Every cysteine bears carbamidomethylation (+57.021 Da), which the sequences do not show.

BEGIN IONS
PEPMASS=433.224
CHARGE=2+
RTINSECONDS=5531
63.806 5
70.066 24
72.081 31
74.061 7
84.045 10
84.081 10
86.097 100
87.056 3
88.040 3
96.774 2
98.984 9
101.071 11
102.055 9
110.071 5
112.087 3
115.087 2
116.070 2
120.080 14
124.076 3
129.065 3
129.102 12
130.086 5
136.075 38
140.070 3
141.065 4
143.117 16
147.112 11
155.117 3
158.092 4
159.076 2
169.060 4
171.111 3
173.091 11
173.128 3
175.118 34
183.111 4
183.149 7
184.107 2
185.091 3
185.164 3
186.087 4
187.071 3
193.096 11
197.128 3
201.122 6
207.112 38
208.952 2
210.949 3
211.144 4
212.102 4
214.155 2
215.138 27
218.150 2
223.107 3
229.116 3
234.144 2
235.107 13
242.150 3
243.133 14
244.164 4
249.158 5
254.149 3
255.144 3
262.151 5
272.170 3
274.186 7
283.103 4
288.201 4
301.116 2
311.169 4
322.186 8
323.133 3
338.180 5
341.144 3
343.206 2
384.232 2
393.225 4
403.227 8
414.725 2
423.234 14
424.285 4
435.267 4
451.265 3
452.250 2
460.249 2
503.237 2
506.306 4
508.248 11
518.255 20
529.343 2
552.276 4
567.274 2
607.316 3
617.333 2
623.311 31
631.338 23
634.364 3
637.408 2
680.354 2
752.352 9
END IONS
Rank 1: IEDYGLR [65%]
Neutral mass: 864.433 Da
Peak identities: 175.118 -> y1; 288.201 -> y2; 623.311 -> y5; 752.352 -> y6; 243.133 -> b2; 158.092 -> y1-NH3; 215.138 -> a2; 84.045 -> immonium E-H2O; 86.097 -> immonium L/I; 88.040 -> immonium D; 102.055 -> immonium E; 112.087 -> immonium R-NH3; 136.075 -> immonium Y

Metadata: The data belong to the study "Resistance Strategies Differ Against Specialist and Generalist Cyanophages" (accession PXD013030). Recorded for this sample: organism: Synechococcus; treatment: cyanophage infection. Digestion enzyme: trypsin. Tandem mass spectra were obtained on Q Exactive by means of HCD fragmentation.